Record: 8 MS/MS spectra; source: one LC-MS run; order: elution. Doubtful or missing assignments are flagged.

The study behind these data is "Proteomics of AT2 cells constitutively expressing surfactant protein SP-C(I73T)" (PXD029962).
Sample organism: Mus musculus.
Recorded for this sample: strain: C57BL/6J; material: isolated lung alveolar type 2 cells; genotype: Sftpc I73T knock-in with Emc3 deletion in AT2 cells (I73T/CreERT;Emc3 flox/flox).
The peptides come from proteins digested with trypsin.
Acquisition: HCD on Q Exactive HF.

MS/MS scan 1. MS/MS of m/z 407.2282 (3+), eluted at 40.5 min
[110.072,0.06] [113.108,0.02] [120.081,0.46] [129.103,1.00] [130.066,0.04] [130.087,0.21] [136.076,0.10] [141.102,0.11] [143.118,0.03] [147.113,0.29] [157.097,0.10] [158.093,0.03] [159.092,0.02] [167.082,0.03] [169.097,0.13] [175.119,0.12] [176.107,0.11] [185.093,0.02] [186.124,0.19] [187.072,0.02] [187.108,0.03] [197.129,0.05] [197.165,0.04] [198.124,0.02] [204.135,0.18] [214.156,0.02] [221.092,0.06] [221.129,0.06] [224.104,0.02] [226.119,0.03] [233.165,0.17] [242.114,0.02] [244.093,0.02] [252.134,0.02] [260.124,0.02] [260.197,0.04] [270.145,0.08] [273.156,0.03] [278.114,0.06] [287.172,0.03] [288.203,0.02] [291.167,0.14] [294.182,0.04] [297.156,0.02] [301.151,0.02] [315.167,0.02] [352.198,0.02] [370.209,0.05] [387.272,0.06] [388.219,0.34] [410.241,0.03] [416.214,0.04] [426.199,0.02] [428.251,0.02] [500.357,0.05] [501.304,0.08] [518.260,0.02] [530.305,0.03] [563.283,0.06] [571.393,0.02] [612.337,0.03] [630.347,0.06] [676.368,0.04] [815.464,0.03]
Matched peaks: 129.103 [a2+]; 120.081 [imm(F)]; 388.219 [y4+]; 147.113 [y1+]; 130.087 [y1-NH3+]; 186.124 [y2-H2O+]; 204.135 [y2+]; 291.167 [y3+]; 157.097 [b2+]; 501.304 [y5+]; 563.283 [internal-FTK(+57.02)E]; 630.347 [y6+]; 370.209 [y4-H2O+]; 416.214 [internal-TK(+57.02)E]; 287.172 [internal-TK(+57.02)]; 815.464 [y7+]; 167.082 [internal-PS-H2O]; 187.108 [y2-NH3+]; 273.156 [y3-H2O+]; 612.337 [y6-H2O+]; 410.241 [internal-K(+57.02)EL-H2O]; 428.251 [internal-K(+57.02)EL]; 297.156 [internal-K(+57.02)E-H2O]; 242.114 [internal-PSG]; 185.093 [internal-PS]; 315.167 [internal-K(+57.02)E]; 224.104 [internal-PSG-H2O]
Best candidate: GVFTK(+57.02)ELPSGK (confidence 75%)
Precursor neutral mass: 1218.663 Da

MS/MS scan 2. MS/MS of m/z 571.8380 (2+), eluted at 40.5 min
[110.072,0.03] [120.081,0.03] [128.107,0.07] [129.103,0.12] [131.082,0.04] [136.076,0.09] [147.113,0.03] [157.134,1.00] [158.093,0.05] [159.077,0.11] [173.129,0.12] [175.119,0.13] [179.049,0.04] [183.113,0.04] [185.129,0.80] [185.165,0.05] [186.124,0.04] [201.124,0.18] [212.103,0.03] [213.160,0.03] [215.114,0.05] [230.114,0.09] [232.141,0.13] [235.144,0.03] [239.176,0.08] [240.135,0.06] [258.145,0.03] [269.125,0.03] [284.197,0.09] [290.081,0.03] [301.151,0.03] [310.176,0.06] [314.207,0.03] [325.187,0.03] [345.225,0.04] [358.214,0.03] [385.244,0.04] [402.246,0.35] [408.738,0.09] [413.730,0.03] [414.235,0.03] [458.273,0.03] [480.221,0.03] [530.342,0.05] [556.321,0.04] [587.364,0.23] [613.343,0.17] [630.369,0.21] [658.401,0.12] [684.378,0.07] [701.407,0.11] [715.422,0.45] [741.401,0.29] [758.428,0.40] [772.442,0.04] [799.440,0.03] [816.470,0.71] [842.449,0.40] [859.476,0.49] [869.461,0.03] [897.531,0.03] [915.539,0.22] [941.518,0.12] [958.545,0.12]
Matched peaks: 157.134 [a2+]; 185.129 [b2+]; 859.476 [y9+]; 758.428 [y8+]; 842.449 [y9-NH3+]; 402.246 [y4+]; 741.401 [y8-NH3+]; 630.369 [y6+]; 201.124 [internal-VT]; 613.343 [y6-NH3+]; 232.141 [y2+]; 175.119 [y1+]; 173.129 [internal-VT-CO]; 941.518 [y10-NH3+]; 958.545 [y10+]; 159.077 [internal-TG]; 701.407 [y7+]; 230.114 [internal-TGA]; 284.197 [b3+]; 684.378 [y7-NH3+]; 240.135 [internal-VTG-H2O]; 185.165 [internal-LV-CO]; 158.093 [y1-NH3+]; 215.114 [y2-NH3+]; 183.113 [internal-VT-H2O]; 345.225 [y3+]; 556.321 [y5-NH3+]; 385.244 [b4+]; 131.082 [internal-TG-CO]; 213.160 [internal-LV]; 212.103 [internal-TGA-H2O]; 258.145 [internal-VTG]; 314.207 [internal-LVT]
Best candidate: ALVTGAGK(+43.01)GIGR (confidence 80%); else (+43.01)-ALVTGAGKGIGR (confidence 5%)
Precursor neutral mass: 1141.661 Da

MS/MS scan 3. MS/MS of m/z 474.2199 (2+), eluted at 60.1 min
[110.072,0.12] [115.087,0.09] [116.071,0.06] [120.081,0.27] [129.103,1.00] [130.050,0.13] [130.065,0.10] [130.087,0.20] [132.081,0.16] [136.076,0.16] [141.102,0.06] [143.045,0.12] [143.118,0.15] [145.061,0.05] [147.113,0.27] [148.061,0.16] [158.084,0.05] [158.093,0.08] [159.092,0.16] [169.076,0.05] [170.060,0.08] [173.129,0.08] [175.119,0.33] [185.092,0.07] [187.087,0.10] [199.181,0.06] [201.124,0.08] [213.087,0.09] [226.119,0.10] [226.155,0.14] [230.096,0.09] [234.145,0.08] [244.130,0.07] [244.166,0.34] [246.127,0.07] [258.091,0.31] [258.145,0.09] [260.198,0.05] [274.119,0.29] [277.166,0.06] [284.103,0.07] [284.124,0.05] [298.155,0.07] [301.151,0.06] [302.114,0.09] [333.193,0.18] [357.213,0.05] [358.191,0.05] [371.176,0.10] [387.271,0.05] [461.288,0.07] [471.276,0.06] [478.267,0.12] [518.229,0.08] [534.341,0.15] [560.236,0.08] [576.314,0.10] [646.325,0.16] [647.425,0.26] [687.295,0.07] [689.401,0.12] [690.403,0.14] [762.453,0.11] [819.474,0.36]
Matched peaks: 274.119 [a2+]; 159.092 [imm(W)]; 646.325 [y5+]; 148.061 [y1+]; 130.050 [y1-H2O+]; 302.114 [b2+]; 518.229 [y4+]; 284.103 [b2-H2O+]; 687.295 [b5+]
Best candidate: DWKPC(+57.02)IE (confidence 55%)
Precursor neutral mass: 946.425 Da

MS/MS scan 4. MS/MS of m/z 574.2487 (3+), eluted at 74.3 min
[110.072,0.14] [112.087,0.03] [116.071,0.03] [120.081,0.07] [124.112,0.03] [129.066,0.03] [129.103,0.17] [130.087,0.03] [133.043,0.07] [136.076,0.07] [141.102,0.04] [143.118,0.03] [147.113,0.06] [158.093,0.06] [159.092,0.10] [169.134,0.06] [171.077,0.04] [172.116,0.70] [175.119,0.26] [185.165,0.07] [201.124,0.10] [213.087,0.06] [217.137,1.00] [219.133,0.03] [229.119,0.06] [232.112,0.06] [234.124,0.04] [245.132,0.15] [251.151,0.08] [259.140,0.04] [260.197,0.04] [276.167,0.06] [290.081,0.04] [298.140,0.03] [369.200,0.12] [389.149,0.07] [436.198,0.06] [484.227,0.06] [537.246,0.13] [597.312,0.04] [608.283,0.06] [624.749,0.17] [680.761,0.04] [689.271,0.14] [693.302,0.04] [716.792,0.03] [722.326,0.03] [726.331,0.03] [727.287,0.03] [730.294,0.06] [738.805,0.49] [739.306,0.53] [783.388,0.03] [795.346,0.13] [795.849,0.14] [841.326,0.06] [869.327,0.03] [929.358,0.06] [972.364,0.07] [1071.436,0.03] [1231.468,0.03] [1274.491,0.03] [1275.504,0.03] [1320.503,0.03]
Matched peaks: 217.137 [a2+]; 739.306 [y12++ 13C]; 738.805 [y12++]; 175.119 [y1+]; 245.132 [b2+]; 689.271 [y11++]; 795.849 [y13++ 13C]; 537.246 [y4+]; 795.346 [y13++]; 133.043 [imm(C(cam))]; 608.283 [y5+]; 730.294 [y12-NH3++]; 276.167 [y2+]; 158.093 [y1-NH3+]; 436.198 [y3+]; 680.761 [y11-NH3++]; 259.140 [y2-NH3+]; 112.087 [imm(R-NH3)]; 722.326 [y6+]
Best candidate: MIVEC(+57.02)VMNNATC(+57.02)TR + a sodium ion in place of a proton (+21.982 Da) (site open) (confidence 90%)
Protein: Fatty acid-binding protein 5 (Fabp5, Q05816)
Precursor neutral mass: 1719.724 Da

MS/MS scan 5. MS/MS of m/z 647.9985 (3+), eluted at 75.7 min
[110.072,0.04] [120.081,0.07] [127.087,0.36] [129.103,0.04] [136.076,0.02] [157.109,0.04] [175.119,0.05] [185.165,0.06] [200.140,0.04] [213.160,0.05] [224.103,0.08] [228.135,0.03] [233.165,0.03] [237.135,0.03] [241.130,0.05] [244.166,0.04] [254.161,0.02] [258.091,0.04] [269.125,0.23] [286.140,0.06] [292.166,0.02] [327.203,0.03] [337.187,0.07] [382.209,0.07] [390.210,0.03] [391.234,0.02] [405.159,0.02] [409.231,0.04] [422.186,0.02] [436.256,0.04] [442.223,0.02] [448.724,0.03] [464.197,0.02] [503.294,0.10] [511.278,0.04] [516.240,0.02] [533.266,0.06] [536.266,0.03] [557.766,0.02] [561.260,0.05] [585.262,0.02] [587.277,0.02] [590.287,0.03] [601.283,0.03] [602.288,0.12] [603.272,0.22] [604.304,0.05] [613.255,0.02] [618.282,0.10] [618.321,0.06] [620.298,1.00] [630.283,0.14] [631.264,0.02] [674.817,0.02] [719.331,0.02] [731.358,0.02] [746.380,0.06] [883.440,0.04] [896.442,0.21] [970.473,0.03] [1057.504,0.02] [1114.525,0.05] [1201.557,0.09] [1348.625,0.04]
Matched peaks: 127.087 [a1+]; 269.125 [b2+]; 503.294 [y4+]; 1201.557 [y11+]; 120.081 [imm(F)]; 382.209 [b3+]; 746.380 [y6+]; 618.321 [y5+]; 1114.525 [y10+]; 241.130 [a2+]; 175.119 [y1+]; 1348.625 [y12+]; 883.440 [y7+]; 157.109 [y1-H2O+]; 110.072 [imm(H)]; 390.210 [y3+]; 970.473 [y8+]; 327.203 [internal-NIV]; 601.283 [y11++]; 674.817 [y12++]; 442.223 [y7++]; 1057.504 [y9+]; 731.358 [y13++]; 557.766 [y10++]
Best candidate: (+57.02)-PNIVLFSGSSHQDLSQR (confidence 65%)
Precursor neutral mass: 1940.974 Da

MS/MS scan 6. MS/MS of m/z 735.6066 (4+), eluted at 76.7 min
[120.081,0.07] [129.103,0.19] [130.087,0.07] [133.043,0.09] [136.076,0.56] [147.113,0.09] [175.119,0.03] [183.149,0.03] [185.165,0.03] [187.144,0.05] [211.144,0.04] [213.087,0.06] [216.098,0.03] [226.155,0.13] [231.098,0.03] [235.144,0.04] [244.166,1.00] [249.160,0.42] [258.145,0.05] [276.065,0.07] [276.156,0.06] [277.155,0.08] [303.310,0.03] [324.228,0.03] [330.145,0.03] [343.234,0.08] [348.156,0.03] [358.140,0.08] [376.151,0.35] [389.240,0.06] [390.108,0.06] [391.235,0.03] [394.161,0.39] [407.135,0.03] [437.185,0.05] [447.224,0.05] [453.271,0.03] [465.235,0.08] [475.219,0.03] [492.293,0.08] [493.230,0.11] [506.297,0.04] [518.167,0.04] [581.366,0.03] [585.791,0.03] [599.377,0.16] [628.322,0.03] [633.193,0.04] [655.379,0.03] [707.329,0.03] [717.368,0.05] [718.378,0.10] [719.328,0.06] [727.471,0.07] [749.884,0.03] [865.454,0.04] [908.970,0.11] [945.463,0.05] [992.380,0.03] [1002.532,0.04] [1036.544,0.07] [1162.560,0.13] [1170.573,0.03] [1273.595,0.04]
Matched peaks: 136.076 [imm(Y)]; 249.160 [a2+]; 129.103 [y1-H2O+]; 599.377 [y5+]; 1162.560 [y9+]; 908.970 [y15++]; 147.113 [y1+]; 133.043 [imm(C(cam))]; 277.155 [b2+]; 130.087 [y1-NH3+]; 727.471 [y6+]; 389.240 [y3+]; 390.108 [internal-C(+57.02)DN]; 276.156 [y2+]; 258.145 [y2-H2O+]; 437.185 [b3+]; 1273.595 [y10+]; 865.454 [y14++]; 1002.532 [y8+]; 518.167 [internal-C(+57.02)DNQ]; 453.271 [internal-PLLE]; 581.366 [y5-H2O+]; 992.380 [b8-H2O+]; 324.228 [internal-PLL]
Best candidate: YIC(+57.02)DNQDTISSKLKE(-18.01)C(+57.02)C(+57.02)DKPLLEK (confidence 45%); else YIC(+57.02)DNQDTISS(-18.01)KLKEC(+57.02)C(+57.02)DKPLLEK (confidence 40%)
Protein: Albumin (ALB, P02769)
Precursor neutral mass: 2938.397 Da

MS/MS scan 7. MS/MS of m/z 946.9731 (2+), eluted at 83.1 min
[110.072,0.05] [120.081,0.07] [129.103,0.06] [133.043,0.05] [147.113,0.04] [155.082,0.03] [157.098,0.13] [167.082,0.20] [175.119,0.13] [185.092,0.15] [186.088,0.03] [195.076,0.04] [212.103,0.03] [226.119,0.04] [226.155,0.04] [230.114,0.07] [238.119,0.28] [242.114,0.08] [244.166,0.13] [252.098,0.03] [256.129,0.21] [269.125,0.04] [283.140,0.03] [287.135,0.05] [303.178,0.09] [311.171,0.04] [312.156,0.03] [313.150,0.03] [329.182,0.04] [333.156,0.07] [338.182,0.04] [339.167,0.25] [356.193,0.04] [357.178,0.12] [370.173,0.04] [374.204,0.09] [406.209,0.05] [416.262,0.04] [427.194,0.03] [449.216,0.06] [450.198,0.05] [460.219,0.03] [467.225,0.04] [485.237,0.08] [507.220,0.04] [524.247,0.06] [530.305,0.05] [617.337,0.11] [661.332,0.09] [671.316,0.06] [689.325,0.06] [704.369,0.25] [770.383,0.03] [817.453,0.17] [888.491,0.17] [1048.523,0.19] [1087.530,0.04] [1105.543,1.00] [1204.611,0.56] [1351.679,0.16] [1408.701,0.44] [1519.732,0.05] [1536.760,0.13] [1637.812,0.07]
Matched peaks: 1105.543 [y10+]; 1204.611 [y11+]; 1408.701 [y13+]; 238.119 [b3-H2O+]; 339.167 [b4-H2O+]; 704.369 [y6+]; 256.129 [b3+]; 167.082 [b2-H2O+]; 1048.523 [y9+]; 817.453 [y7+]; 888.491 [y8+]; 1351.679 [y12+]; 185.092 [b2+]; 175.119 [y1+]; 157.098 [a2+]; 1536.760 [y14+]; 357.178 [b4+]; 617.337 [y5+]; 661.332 [a7+]; 303.178 [y2+]; 485.237 [b5+]; 1637.812 [y15+]; 120.081 [imm(F)]; 230.114 [internal-TQ]; 333.156 [internal-QGF]; 671.316 [b7-H2O+]; 524.247 [b6-H2O+]; 689.325 [b7+]; 530.305 [y4+]; 287.135 [internal-TQG]; 133.043 [imm(C(cam))]; 1519.732 [y14-NH3+]; 356.193 [internal-NIQ]; 1087.530 [y10-H2O+]; 416.262 [y3+]; 467.225 [b5-H2O+]; 269.125 [internal-TQG-H2O]; 329.182 [a4+]; 212.103 [internal-TQ-H2O]; 770.383 [b8-H2O+]; 186.088 [internal-QG]
Best candidate: PSATQGFVGC(+57.02)ALSSNIQR (confidence 99%)
Precursor neutral mass: 1891.932 Da
Order taken from the database: P1-S2

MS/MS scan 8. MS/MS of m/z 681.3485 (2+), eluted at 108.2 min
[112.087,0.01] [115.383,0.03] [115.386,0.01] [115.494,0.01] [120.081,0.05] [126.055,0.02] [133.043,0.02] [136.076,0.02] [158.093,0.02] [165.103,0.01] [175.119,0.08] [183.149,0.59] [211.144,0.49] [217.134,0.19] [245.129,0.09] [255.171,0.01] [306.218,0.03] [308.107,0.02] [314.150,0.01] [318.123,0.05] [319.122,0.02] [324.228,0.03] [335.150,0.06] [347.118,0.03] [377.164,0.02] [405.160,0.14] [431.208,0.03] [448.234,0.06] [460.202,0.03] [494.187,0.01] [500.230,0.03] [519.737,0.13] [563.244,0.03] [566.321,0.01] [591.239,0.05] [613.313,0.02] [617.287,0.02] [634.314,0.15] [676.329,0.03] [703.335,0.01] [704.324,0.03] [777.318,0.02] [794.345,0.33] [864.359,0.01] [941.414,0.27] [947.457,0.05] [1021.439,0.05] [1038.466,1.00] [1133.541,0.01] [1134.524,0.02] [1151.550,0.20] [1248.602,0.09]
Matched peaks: 1038.466 [y7+]; 183.149 [a2+]; 211.144 [b2+]; 794.345 [y5+]; 941.414 [y6+]; 1151.550 [y8+]; 217.134 [internal-PF-CO]; 634.314 [y4+]; 405.160 [internal-PFC(+57.02)]; 519.737 [y7++]; 1248.602 [y9+]; 245.129 [internal-PF]; 175.119 [y1+]; 335.150 [y2+]; 448.234 [y3+]; 120.081 [imm(F)]; 591.239 [internal-PFC(+57.02)W]; 1021.439 [y7-NH3+]; 318.123 [y2-NH3+]; 704.324 [internal-PFC(+57.02)WL]; 324.228 [b3+]; 347.118 [internal-C(+57.02)W]; 460.202 [internal-C(+57.02)WL]; 306.218 [b3-H2O+]; 431.208 [y3-NH3+]; 319.122 [internal-C(+57.02)W-CO]; 777.318 [y5-NH3+]; 308.107 [internal-FC(+57.02)]; 1134.524 [y8-NH3+]; 133.043 [imm(C(cam))]; 617.287 [y4-NH3+]; 158.093 [y1-NH3+]; 864.359 [internal-PFC(+57.02)WLC(+57.02)]; 494.187 [internal-FC(+57.02)W]; 112.087 [imm(R-NH3)]
Best candidate: IPLPFC(+57.02)WLC(+57.02)R (confidence 99%)
Protein: Pulmonary surfactant-associated protein B (Sftpb, P50405)
Precursor neutral mass: 1360.682 Da
Order taken from the database: none